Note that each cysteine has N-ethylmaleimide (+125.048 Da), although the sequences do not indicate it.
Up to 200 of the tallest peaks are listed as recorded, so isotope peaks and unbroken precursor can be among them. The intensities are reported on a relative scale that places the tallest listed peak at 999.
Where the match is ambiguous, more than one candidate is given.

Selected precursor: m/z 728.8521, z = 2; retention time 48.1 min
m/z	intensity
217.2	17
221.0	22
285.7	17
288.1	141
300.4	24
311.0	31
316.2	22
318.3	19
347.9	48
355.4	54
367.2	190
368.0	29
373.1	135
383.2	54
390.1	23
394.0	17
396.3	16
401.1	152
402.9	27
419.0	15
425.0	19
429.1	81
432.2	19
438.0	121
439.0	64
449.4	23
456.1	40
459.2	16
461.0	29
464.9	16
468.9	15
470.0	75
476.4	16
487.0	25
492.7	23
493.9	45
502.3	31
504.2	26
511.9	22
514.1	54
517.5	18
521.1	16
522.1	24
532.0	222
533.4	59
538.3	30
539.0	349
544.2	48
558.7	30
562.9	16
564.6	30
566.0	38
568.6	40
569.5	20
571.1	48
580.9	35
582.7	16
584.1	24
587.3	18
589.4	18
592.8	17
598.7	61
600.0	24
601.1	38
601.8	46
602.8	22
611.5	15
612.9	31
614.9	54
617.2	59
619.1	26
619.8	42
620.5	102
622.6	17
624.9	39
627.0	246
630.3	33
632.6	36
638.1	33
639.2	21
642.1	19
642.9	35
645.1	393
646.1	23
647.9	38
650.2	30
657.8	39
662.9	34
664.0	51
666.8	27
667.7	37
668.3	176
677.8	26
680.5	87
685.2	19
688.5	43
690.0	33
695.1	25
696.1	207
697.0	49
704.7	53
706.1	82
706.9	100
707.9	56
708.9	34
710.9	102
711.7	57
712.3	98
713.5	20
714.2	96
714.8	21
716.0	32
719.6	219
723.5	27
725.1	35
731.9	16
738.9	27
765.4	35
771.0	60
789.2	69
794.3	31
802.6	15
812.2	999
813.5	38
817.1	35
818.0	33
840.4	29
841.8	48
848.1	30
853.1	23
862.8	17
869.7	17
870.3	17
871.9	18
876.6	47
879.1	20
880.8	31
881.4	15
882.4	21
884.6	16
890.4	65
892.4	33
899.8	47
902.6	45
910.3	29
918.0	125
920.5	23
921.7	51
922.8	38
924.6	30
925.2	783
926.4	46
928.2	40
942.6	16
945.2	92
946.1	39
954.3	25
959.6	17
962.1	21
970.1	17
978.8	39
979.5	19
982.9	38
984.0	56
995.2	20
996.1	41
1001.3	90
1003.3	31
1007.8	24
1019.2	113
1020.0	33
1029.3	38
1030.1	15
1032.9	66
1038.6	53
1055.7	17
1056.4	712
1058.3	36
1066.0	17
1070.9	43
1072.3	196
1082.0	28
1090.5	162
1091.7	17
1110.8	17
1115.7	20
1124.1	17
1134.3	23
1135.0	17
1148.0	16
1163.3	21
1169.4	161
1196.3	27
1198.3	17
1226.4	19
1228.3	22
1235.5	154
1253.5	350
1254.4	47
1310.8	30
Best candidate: TDALMLSGETAYGK - very high
Precursor mass error: -1.3 ppm
Bonds covered: 10 of 13
Neutral mass: 1455.690 Da
Interpreted peaks: 288.1 = b3, 367.2 = y3, 368.0 = y3 isotope, 373.1 = a4, 401.1 = b4, 438.0 = y4, 514.1 = b5-H2O, 532.0 = b5, 539.0 = y5, 617.2 = a6, 627.0 = b6-H2O, 645.1 = b6, 646.1 = b6 isotope, 668.3 = y6, 714.2 = b7-H2O, 719.6 = prec-H2O++, 725.1 = y7, 789.2 = b8, 812.2 = y8, 918.0 = b9, 925.2 = y9, 926.4 = y9 isotope, 1001.3 = b10-H2O, 1019.2 = b10, 1056.4 = y10, 1072.3 = b11-H2O, 1090.5 = b11, 1169.4 = y11, 1235.5 = b12-H2O, 1253.5 = b12, 1254.4 = b12 isotope

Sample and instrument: Proteins were subjected to digestion with trypsin. The instrument in this experiment was Orbitrap Fusion Lumos; ions were fragmented by CID. The fragment scans are low resolution (about ±0.5 m/z).